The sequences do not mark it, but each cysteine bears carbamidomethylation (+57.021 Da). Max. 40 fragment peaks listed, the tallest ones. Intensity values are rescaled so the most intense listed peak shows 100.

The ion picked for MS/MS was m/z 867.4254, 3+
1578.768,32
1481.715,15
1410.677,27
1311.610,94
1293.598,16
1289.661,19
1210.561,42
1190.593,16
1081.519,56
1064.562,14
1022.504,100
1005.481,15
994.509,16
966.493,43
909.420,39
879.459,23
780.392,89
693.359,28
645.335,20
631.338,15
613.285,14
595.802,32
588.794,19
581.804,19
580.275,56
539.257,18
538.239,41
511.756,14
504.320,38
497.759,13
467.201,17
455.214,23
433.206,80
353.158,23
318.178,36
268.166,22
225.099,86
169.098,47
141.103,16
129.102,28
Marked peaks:
  318.178 y3
  433.206 y4
  580.275 y5
  693.359 y6
  780.392 y7
  879.459 y8
  966.493 y9
  1081.519 y10
  1210.561 y11
  1311.610 y12
  1410.677 y13
  1481.715 y14
  1578.768 y15
  225.099 b2
  353.158 b3
  467.201 b4
  538.239 b5
  909.420 b8
  455.214 b8++
  1022.504 b9
  511.756 b9++
  1190.593 b11
  595.802 b11++
  1289.661 b12
  645.335 b12++
  129.102 y1-H2O
  1293.598 y12-H2O
  1005.481 b9-NH3
  994.509 a9
  141.103 internal-PA-CO
  169.098 internal-PA
  268.166 internal-PAV
  613.285 internal-PAVTED
Putative peptide: SHQNAKQDLPAVTEDSVSLFN(+0.98)GNK - 98%
Elemental formula: C110H174N32O41
Error: +1.1 ppm
Intensity explained: 90%
Backbone bonds with an ion: 18 of 23
Precursor neutral mass: 2599.254 Da
Order not shown by the fragments: S1-H2, K6-D8, G22-K24

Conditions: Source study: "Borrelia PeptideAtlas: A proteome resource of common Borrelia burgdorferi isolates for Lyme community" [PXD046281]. Sample from Borreliella burgdorferi. The sample: run type: fraction series; strain: B31-5A4; extract: total proteome, high pH reversed-phase fractionation; fraction: fraction 2.